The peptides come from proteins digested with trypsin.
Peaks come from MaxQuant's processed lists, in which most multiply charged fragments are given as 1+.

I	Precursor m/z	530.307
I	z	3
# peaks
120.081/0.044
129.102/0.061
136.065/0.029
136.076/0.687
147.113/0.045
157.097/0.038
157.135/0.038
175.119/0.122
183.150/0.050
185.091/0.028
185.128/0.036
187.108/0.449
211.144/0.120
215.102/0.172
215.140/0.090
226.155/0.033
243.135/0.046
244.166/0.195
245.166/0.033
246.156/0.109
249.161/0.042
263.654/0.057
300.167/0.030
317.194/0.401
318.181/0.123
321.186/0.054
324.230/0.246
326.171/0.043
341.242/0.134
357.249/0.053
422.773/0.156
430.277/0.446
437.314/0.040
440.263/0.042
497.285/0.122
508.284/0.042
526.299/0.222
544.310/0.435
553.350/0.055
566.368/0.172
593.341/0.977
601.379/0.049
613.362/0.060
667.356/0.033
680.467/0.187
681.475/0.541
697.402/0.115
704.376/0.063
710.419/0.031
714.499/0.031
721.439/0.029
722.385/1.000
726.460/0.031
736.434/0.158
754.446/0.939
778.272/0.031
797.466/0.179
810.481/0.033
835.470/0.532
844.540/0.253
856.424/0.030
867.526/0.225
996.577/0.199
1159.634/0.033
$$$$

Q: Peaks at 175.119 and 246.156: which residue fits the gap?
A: The residue matching the gap of 71.037 is alanine (A), residue mass 71.037.

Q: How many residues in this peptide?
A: It contains 14 residues.

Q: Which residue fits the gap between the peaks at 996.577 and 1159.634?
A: Difference 163.057, in line with tyrosine (Y) (residue mass 163.063).

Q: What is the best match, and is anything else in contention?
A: KVQSTPLLEYLAAR (firm, 99%)

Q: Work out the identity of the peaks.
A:
175.119: y(1)
246.156: y(2)
317.194: y(3)
430.277: y(4)
593.341: y(5)
722.385: y(6)
835.470: y(7)
544.310: b(5)
321.186: b(6)²⁺
754.446: b(7)
867.526: b(8)
996.577: b(9)
1159.634: b(10)
300.167: y(3)-NH3
704.376: y(6)-H2O
211.144: b(2)-NH3
526.299: b(5)-H2O
263.654: b(5)-H2O²⁺
736.434: b(7)-H2O
157.135: internal-LA-CO
185.128: internal-LA
215.140: internal-LE-CO
243.135: internal-LE
324.230: internal-PLL
136.076: imm. Y

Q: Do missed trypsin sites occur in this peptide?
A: Yes, 1: after K1.